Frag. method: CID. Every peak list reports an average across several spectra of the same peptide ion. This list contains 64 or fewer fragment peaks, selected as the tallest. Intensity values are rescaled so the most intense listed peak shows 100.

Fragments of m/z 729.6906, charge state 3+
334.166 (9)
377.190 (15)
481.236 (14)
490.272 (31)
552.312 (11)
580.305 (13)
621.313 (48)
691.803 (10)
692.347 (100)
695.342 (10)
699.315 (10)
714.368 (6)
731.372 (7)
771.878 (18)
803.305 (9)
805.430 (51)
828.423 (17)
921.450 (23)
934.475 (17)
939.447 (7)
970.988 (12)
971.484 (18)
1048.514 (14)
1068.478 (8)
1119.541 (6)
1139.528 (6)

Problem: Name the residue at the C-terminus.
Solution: It is arginine (R).

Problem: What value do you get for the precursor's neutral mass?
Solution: 2186.050 Da, which is the difference m/z − 1.00728 multiplied by 3.

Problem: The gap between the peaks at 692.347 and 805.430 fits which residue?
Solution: The gap is 113.083, which matches leucine or isoleucine (L/I), residue mass 113.084.

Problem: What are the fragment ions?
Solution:
  377.190 y(3)
  490.272 y(4)
  621.313 y(5)
  692.347 y(6)
  805.430 y(7)
  934.475 y(8)
  1048.514 y(9)
  1119.541 y(10)
  334.166 b(3)
  481.236 b(4)
  580.305 b(5)
  939.447 b(9)
  1068.478 b(10)
  1139.528 b(11)
  552.312 a(5)

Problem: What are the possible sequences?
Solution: VAYFVNSGTEANELAMLMAR 0.99